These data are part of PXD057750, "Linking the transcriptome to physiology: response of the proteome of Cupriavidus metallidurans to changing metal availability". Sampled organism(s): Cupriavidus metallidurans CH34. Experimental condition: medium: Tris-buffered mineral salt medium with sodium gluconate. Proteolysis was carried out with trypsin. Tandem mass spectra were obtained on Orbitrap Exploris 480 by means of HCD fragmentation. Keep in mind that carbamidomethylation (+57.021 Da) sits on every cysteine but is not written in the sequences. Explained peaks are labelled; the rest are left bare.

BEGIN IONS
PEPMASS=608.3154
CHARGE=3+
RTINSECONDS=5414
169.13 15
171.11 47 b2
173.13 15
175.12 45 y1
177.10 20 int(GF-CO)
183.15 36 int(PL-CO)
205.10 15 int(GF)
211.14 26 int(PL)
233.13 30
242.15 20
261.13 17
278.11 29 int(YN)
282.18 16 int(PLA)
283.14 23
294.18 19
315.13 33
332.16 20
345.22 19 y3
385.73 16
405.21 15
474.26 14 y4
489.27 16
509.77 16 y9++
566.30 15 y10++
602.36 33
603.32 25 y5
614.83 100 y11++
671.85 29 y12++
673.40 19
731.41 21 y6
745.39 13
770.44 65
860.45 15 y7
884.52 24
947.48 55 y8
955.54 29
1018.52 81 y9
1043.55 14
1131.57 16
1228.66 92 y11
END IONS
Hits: {"IGFYNPLASEKEEGLR": 0.99}
Elemental formula: C82H127N21O26; Theoretical neutral mass: 1821.9261 Da; Explained intensity: 61%; Source protein: Small ribosomal subunit protein bS16 (rpsP, Q1LQE2); Residues: 62-77